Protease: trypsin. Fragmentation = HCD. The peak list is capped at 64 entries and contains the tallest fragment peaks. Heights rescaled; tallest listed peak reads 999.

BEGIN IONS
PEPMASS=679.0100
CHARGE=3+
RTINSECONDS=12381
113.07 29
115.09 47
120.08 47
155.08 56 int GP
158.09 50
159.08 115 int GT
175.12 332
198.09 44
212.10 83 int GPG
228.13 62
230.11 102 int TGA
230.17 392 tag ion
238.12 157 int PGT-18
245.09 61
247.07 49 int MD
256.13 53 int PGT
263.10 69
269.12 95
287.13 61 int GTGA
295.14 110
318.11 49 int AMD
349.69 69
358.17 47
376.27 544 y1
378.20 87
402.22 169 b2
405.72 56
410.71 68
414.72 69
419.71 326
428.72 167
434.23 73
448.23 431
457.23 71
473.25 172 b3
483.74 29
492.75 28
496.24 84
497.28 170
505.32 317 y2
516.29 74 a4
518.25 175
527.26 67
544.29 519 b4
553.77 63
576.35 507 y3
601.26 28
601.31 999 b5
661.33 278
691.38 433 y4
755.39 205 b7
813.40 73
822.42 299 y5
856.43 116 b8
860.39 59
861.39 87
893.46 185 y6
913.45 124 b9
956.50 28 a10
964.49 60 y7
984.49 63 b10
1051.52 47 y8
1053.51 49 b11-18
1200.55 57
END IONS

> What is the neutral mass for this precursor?
2034.008 Da, found by subtracting 1.00728 from the m/z and multiplying the difference by 3.

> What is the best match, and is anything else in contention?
{"(tmt)-GDAAGPGTGASAAMDAEK(tmt)": "99%"}

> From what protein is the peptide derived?
Intraflagellar transport protein 57 (IFT57, Q2XQY7), residues 255 to 272.